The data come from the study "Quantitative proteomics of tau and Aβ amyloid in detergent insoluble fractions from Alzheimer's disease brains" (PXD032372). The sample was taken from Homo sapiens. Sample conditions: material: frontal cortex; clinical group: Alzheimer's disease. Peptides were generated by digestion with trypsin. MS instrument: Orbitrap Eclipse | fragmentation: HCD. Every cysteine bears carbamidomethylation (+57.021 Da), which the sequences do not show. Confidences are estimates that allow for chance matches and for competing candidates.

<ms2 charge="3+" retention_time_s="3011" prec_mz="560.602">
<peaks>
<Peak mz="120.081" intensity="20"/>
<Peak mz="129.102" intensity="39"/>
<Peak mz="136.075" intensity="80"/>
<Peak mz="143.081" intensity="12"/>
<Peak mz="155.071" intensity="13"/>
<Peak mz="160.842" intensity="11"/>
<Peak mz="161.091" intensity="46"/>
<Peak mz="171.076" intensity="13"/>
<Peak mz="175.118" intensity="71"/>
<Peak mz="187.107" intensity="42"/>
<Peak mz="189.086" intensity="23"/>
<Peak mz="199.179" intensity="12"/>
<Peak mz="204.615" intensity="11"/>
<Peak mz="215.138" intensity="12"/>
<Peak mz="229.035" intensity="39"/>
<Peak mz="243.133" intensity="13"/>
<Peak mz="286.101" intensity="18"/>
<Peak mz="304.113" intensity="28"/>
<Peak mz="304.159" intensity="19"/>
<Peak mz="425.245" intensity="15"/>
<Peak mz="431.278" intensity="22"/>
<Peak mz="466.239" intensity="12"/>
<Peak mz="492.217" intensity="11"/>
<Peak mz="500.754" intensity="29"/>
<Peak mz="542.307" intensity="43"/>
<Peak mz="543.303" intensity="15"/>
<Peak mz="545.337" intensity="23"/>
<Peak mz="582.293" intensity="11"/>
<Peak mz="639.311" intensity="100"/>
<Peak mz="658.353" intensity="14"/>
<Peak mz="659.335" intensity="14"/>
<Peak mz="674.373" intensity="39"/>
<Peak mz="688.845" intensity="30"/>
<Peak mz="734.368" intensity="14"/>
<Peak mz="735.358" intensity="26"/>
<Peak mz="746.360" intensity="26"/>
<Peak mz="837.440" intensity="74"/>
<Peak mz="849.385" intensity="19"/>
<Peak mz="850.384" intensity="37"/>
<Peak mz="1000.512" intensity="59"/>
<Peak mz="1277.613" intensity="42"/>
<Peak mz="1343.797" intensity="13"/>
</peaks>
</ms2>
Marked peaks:
* 175.12 = y1 +R
* 304.16 = y2 +E
* 545.34 = y4 +KI
* 674.37 = y5 +E
* 837.44 = y6 +Y
* 1000.51 = y7 +Y
* 500.75 = y7++
* 582.29 = y8++ +Y
* 1277.61 = y10 +GG
* 639.31 = y10++
* 688.85 = y11++ +V
* 746.36 = y12++ +D
* 189.09 = b2 +TS
* 304.11 = b3 +D
* 171.08 = b2-H2O
* 286.10 = b3-H2O
* 161.09 = a2
* 215.14 = int(IE-CO)
* 243.13 = int(IE)
* 136.08 = immonium Y
Plausible peptides:
  TSDVGGYYYEKIER [almost certain]
Modified residues: none
Monoisotopic mass: 1678.7839 Da
Share of listed intensity explained: 63%
Bond coverage: 10 of 13
From protein: Microtubule-associated protein 1B (MAP1B, P46821)
Protein positions: 1898-1911
Organism: Homo sapiens